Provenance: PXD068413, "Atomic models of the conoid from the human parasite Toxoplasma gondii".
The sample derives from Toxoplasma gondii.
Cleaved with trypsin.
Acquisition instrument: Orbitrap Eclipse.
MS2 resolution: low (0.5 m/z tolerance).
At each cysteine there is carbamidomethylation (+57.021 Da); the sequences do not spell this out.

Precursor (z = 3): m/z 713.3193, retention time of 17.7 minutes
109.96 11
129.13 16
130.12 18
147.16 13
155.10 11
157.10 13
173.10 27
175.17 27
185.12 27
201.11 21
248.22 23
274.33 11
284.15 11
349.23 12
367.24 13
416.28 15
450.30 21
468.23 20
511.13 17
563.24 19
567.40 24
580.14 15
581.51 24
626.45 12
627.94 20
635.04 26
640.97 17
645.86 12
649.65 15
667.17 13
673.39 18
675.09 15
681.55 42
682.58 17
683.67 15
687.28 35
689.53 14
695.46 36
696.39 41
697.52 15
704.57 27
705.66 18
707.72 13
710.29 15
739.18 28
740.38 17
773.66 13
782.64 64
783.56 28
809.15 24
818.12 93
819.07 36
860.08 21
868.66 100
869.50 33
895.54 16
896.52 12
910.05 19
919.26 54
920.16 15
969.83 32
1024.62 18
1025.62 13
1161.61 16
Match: EATTTASDAEHEGFKGEETK
Est. probability: 99%
Modifications: none
Monoisotopic mass: 2136.9447 Da
Precursor mass error: -4.0 ppm
Intensity explained: 47%
From protein: Uncharacterized protein (TGME49_295650, A0A125YFC5)
Species: Toxoplasma gondii
Precursor neutral mass: 2136.936 Da
Interpreted peaks: {"109.96": "imm. H", "129.13": "y1-H2O", "130.12": "y1-NH3", "147.16": "y1", "173.10": "a2", "201.11": "b2", "248.22": "y2", "284.15": "b3-H2O", "563.24": "y5", "581.51": "y10++", "645.86": "y11++", "673.39": "y6-H2O", "681.55": "y12++", "707.72": "p-H2O+++", "739.18": "y13++", "782.64": "y14++", "818.12": "y15++", "868.66": "y16++", "895.54": "y8", "919.26": "y17++", "969.83": "y18++", "1024.62": "y9", "1025.62": "y9 iso1", "1161.61": "y10"}